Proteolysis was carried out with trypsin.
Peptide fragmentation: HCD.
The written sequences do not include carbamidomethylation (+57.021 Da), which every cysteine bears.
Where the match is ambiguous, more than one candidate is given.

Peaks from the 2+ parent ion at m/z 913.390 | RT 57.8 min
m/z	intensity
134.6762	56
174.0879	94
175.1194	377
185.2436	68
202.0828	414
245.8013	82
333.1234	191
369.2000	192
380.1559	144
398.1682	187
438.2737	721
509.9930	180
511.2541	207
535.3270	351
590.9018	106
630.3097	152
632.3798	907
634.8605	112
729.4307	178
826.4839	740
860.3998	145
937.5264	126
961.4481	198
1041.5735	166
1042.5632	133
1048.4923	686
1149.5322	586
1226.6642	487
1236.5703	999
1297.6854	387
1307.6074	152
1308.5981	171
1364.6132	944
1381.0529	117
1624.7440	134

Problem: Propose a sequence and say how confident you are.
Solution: NSMEGASTSTTENFGHR [0.99]

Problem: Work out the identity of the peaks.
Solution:
174.0879 a2
175.1194 y1
202.0828 b2
333.1234 b3
369.2000 y3
630.3097 y5
860.3998 y7
961.4481 y8
1048.4923 y9
1149.5322 y10
1236.5703 y11
1307.6074 y12
1364.6132 y13
Probably mixed in: EANTLAGQSQPPPPPPPK/2 at m/z 913.48, with y4 438.2737, y5 535.3270, y6 632.3798, y7 729.4307, y8 826.4839, y10 1041.5735, y13 1297.6854